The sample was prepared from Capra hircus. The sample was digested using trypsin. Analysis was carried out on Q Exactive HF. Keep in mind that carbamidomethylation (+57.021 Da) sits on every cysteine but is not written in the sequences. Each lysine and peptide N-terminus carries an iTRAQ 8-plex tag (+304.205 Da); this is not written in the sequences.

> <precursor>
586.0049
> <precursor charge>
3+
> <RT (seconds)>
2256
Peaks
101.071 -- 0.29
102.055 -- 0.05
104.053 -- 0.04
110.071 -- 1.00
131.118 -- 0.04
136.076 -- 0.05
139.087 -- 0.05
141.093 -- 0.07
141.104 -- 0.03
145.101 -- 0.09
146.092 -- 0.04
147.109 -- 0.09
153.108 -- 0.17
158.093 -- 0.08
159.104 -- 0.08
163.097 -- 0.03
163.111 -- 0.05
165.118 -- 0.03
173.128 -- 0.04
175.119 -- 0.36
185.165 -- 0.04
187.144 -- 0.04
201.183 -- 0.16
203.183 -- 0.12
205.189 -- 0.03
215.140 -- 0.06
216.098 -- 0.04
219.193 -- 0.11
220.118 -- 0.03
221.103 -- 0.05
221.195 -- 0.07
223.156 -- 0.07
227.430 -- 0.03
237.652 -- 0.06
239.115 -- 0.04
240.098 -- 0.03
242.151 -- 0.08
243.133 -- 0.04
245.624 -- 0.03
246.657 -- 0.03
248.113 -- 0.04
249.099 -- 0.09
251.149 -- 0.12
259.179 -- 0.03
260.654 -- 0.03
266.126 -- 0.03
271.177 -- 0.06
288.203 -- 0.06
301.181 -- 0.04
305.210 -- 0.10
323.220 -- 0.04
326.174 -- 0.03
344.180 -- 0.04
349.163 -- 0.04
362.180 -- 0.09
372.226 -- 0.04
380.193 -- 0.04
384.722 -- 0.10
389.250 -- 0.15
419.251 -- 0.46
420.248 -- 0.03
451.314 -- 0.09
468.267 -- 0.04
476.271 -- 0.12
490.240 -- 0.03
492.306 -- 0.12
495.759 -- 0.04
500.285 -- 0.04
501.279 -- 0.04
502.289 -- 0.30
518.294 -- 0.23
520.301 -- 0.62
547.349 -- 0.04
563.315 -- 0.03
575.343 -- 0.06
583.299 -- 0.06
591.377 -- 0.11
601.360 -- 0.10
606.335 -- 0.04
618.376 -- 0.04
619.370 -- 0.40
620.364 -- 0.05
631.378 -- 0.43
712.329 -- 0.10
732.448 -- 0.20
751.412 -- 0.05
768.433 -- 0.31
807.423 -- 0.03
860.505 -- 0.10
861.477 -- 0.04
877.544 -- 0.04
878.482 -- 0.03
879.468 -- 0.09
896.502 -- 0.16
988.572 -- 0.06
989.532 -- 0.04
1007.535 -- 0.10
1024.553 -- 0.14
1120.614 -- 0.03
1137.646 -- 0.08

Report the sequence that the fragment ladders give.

The neutral mass calculated from the precursor m/z 586.0049 and charge 3+ is 1754.993 Da.

Reading the y ions from the C-terminus, with water plus a proton (19.018) as the start:
y1 175.119: +156.101 = R
y2 288.203: +113.084 = L/I
y3 389.250: +101.047 = T
y4 518.294: +129.044 = E
y5 631.378: +113.084 = L/I
y6 768.433: +137.055 = H
y7 896.502: +128.069 = Q
y8 1024.553: +128.051 = Q
y9 1137.646: +113.093 = L/I
MH+ minus the last y ion: 618.35 = a gap that fits Q + W, after taking off the terminal +304.21 (order open)

b ladder (N-terminus first), start = proton (1.007):
b1 419.251: +418.244 = N with the terminal +304.21
b2 520.301: +101.050 = T
b3 619.370: +99.069 = V
b4 732.448: +113.078 = L/I
b5 860.505: +128.057 = Q
b6 988.572: +128.067 = Q

Match = NTVLQQHLETLR, mass (calc.) = 1754.995 Da. These steps cannot tell L from I.

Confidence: 99%
Assignments:
  101.071 Q immonium
  102.055 E immonium
  110.071 H immonium
  158.093 y1-NH3
  175.119 y1
  187.144 internal-TL-CO
  215.140 internal-TL
  223.156 internal-HL-CO
  242.151 internal-LQ
  243.133 internal-LE
  251.149 internal-HL
  266.126 internal-QH
  271.177 y2-NH3
  288.203 y2
  305.210 intact tag
  344.180 internal-LET
  362.180 internal-HLE-H2O
  372.226 y3-NH3
  380.193 internal-HLE
  384.722 y6++
  389.250 y3
  419.251 b1
  492.306 a2
  500.285 y4-H2O
  502.289 b2-H2O
  518.294 y4
  520.301 b2
  563.315 b7++
  591.377 a3
  601.360 b3-H2O
  619.370 b3
  631.378 y5
  732.448 b4
  751.412 y6-NH3
  768.433 y6
  860.505 b5
  878.482 y7-H2O
  879.468 y7-NH3
  896.502 y7
  988.572 b6
  1007.535 y8-NH3
  1024.553 y8
  1120.614 y9-NH3
  1137.646 y9